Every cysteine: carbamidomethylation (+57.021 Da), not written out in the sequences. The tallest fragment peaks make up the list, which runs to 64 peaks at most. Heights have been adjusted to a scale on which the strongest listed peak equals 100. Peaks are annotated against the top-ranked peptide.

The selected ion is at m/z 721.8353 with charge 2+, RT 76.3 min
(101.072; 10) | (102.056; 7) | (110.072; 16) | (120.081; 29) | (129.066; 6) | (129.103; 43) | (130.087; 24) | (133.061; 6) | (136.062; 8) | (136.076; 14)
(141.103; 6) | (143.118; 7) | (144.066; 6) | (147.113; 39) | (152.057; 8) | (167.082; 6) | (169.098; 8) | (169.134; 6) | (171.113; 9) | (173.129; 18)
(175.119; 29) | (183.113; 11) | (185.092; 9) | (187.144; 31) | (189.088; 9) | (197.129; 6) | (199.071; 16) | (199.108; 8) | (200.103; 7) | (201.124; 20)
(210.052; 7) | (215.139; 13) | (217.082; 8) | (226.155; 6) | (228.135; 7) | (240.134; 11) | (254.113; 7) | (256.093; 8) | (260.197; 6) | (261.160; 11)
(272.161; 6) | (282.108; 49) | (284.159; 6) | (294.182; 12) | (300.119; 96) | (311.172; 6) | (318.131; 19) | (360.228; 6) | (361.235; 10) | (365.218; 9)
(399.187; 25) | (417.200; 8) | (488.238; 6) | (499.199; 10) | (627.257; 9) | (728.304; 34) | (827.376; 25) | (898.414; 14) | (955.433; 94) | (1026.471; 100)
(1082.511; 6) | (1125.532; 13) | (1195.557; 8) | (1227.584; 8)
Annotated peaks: 175.119 (y1 +R); 627.257 (y4 +Q(+0.98)CY); 728.304 (y5 +T); 827.376 (y6 +V); 898.414 (y7 +A); 955.433 (y8 +G); 1026.471 (y9 +A); 1125.532 (y10 +V); 217.082 (b2 +DT); 318.131 (b3 +T); 417.200 (b4 +V); 488.238 (b5 +A); 199.071 (b2-18); 300.119 (b3-18); 399.187 (b4-18); 189.088 (a2); 101.072 (int AG-28); 129.066 (int AG); 143.118 (int VA-28); 171.113 (int VA); 173.129 (int TV-28); 183.113 (int TV-18); 200.103 (int AGA); 201.124 (int TV); 228.135 (int VAG); 272.161 (int TVA); 136.076 (imm Y)
Suggested sequence: DTTVAGAVTQ(+0.98)CYR [75%]

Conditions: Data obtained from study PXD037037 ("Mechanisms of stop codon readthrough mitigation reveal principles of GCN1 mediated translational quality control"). Species in the dataset: Caenorhabditis elegans and Homo sapiens. The proteins were cleaved with trypsin. Fragmentation: HCD; instrument: Q Exactive HF.